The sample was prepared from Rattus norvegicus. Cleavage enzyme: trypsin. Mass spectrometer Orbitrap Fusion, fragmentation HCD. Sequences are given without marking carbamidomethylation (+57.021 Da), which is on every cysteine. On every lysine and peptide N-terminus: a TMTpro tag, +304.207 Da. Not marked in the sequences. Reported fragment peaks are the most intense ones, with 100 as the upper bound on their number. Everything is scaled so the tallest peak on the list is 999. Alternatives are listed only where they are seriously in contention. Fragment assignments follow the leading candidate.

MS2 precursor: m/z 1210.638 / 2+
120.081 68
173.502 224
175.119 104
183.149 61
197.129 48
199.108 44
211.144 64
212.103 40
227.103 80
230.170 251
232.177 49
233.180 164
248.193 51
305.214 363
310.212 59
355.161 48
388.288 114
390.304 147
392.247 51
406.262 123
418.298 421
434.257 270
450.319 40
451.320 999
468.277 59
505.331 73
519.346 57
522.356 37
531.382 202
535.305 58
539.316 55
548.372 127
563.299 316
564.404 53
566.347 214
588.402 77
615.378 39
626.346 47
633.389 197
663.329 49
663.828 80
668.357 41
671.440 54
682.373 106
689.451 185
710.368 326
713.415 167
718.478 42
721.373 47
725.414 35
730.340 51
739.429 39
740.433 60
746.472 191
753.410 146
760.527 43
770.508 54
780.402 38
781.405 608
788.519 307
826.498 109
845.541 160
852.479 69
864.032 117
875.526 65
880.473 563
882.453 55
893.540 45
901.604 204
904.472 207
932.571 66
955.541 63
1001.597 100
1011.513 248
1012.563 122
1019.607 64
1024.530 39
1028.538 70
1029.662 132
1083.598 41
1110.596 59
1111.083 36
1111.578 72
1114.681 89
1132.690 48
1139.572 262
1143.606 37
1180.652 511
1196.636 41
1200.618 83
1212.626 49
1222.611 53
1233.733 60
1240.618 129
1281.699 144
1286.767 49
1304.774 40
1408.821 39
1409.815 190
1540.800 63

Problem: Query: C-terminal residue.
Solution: Residue: lysine (K).

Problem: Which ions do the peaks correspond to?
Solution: 451.320: y1, 781.405: b4, 880.473: b5, 1180.652: y8, 305.214: whole tag, 710.368: b3, 563.299: b2, 434.257: b1, 1139.572: b7, 1011.513: b6, 566.347: y2, 713.415: y3, 753.410: a4, 1281.699: y9, 1240.618: b8, 406.262: a1, 1012.563: y6, 826.498: y4, 682.373: a3, 1111.578: a7, 852.479: a5, 120.081: immonium F, 955.541: y5, 1540.800: y11, 535.305: a2, 1222.611: b8-H2O, 1212.626: a8, 355.161: internal-PAGE, 199.108: internal-TP, 1083.598: y7

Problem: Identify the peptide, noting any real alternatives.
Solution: EEFAVMQTPAGELFDK
Assignment confidence: 0.99

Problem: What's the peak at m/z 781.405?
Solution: The m/z 781.405 peak is b4, meaning the first 4 residues (EEFA), charge 1+.

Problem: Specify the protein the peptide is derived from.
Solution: Stalled ribosome sensor GCN1 (Gcn1, F1LRI5), residues 761 to 776 (not unique: other genes encoding it, 1).